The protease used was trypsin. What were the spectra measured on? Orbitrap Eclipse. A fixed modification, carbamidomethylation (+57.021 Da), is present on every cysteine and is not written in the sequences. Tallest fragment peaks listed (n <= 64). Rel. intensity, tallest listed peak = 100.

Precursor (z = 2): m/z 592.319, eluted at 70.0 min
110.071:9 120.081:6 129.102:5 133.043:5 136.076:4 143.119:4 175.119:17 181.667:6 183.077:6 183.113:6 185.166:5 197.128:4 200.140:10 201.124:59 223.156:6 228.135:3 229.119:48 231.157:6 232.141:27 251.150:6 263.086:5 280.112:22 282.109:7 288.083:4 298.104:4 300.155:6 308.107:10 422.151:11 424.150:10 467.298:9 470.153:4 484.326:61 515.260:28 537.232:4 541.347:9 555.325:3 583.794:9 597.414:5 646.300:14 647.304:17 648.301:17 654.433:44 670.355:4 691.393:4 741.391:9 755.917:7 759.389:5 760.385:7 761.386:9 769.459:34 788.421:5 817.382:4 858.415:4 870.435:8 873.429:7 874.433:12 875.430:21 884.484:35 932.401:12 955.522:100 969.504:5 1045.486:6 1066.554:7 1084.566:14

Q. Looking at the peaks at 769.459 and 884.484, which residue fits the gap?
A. Between the peaks lies a gap of 115.025, matching aspartate (D), for which the residue mass is 115.027.

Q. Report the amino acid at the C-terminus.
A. Arginine [R].

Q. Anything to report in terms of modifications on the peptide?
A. No, none.

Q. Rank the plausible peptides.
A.
#1 VEADDGLPVIR (confidence 99%)

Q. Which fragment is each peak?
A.
175.119	y(1)
197.128	PV internal
201.124	a(2)
229.119	b(2)
288.083	DDG internal
300.155	b(3)
467.298	y(4)-NH3
484.326	y(4)
597.414	y(5)
654.433	y(6)
769.459	y(7)
884.484	y(8)
955.522	y(9)
1066.554	y(10)-H2O
1084.566	y(10)
Looks chimeric with: CFNIMPADGR/2 at m/z 590.77, with y(2) 232.141, b(2) 308.107, b(3) 422.151, y(5) 515.260, y(6) 646.300, y(7) 759.389, y(8) 873.429